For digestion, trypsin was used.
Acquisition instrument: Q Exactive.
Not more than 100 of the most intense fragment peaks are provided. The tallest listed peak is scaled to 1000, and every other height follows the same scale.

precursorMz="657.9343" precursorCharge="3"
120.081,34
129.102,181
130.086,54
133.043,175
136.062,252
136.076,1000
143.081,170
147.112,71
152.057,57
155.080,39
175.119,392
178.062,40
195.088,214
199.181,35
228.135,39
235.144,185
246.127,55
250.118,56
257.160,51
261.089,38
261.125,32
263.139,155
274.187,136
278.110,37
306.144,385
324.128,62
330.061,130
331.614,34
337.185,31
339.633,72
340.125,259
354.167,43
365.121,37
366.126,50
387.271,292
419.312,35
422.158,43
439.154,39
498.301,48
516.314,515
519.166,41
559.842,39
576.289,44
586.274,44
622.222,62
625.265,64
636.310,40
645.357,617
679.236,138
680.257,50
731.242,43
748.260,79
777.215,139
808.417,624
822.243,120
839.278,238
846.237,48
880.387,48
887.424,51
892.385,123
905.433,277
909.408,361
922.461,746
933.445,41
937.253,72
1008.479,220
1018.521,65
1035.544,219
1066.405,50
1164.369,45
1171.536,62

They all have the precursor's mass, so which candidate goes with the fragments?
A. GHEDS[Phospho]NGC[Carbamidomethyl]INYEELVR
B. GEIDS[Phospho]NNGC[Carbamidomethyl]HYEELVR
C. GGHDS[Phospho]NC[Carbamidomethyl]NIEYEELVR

Best fit: A
For the b and y ions, the match counts are 14 for A, 7 for B and 7 for C.

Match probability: 0.99
What each peak is: immonium Y 136.076, y7+ 922.461, y6+ 808.417, y5+ 645.357, y4+ 516.314, y1+ 175.119, y3+ 387.271, y7-NH3+ 905.433, b7-H3PO4++ 340.125, b8-H3PO4+ 839.278, y8+ 1035.544, b2+ 195.088, immonium C(cam) 133.043, b7+ 777.215, b7-H3PO4+ 679.236, y2+ 274.187, b8+ 937.253, y8-NH3+ 1018.521, b6-H3PO4+ 622.222, b3+ 324.128, y2-NH3+ 257.160, b10-H3PO4+ 1066.405, y4-H2O+ 498.301, b10+ 1164.369, internal-YEE 422.158, internal-IN 228.135, b4+ 439.154